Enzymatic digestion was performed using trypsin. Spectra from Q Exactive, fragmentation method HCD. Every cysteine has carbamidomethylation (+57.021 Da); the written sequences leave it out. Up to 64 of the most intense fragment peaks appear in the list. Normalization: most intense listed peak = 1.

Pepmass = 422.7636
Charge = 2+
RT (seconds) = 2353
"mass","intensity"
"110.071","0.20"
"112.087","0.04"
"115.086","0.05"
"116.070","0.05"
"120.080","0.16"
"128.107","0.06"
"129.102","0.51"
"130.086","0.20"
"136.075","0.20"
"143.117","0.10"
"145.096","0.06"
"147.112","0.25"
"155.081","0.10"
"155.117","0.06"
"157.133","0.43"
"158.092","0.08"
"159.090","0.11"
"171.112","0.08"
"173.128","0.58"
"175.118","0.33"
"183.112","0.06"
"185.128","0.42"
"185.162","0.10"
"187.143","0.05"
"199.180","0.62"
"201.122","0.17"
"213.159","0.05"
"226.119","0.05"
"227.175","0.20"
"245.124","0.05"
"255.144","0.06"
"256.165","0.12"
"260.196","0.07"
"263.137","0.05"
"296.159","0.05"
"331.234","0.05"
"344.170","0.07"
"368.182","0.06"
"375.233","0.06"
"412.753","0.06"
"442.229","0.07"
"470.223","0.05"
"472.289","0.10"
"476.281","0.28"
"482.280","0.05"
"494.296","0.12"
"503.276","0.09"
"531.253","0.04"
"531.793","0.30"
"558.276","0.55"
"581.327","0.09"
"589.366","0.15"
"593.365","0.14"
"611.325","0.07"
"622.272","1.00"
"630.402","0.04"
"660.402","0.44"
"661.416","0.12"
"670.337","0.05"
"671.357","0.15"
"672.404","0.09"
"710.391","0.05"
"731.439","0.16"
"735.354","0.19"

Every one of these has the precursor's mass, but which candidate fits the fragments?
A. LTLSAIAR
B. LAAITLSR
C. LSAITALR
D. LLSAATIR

LAAITLSR (B). The number of matched b and y ions is 3 for A, 8 for B, 3 for C and 3 for D.

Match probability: 0.99
Interpreted peaks: 175.12 is y1; 375.23 is y3; 476.28 is y4; 589.37 is y5; 660.40 is y6; 731.44 is y7; 185.13 is b2; 256.17 is b3; 158.09 is y1-17; 245.12 is y2-17; 157.13 is a2; 112.09 is immonium R-17